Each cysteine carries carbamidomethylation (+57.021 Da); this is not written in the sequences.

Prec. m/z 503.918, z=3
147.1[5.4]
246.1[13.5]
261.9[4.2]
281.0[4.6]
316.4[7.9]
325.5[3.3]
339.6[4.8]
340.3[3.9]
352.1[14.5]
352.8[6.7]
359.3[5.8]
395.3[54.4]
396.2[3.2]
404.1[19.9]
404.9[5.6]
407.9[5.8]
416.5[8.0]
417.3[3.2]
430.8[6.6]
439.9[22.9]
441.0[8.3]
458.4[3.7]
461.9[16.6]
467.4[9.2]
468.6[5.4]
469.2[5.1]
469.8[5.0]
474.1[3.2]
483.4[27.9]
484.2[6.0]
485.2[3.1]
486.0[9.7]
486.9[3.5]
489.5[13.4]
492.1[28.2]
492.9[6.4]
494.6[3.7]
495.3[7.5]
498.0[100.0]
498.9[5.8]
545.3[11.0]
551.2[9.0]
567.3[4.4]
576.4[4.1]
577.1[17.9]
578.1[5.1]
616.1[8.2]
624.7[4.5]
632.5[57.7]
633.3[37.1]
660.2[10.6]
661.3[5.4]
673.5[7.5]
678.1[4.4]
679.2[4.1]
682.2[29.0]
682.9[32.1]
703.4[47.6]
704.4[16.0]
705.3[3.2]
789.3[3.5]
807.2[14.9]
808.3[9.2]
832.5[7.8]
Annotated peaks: y1+ +K (147.1), y2+ +V (246.1), y3+ +L (359.3), y4+ +W (545.3), y6+ +AS (703.4), y6++ (352.1), y7+ +E (832.5), y8++ +T (467.4), b4+ (577.1), b6+ +TE (807.2), b6++ (404.1), b7++ +A (439.9), b8++ +S (483.4), b5-H2O+ (660.2), b6-H2O+ (789.3), b6-H2O++ (395.3), y5+ or b10++ (632.5), b11++ or y11++ (682.2), p-H2O+++ (498.0), b4+ iso1 (578.1), b5-H2O+ iso1 (661.3), y6+ iso1 (704.4), b6+ iso1 (808.3)
Peptide: FNWETEASWLVK - secure, 99%
PTMs: none
Molecular formula: C72H100N16O20
Monoisotopic mass: 1508.7300 Da
Intensity explained: 61%
Backbone bonds with an ion: 8 of 11
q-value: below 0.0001

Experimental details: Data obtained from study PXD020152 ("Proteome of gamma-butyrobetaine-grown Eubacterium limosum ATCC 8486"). The sample under study is from Eubacterium limosum. Conditions of this sample: strain: ATCC 8486; genome: CP019962.1; material: cells; treatment: gamma-butyrobetaine as growth substrate; dose: 50 mM; medium: defined anaerobic low salt medium. Digestion enzyme: trypsin. MS/MS acquired on Orbitrap Fusion. Fragment tolerance: 0.5 m/z.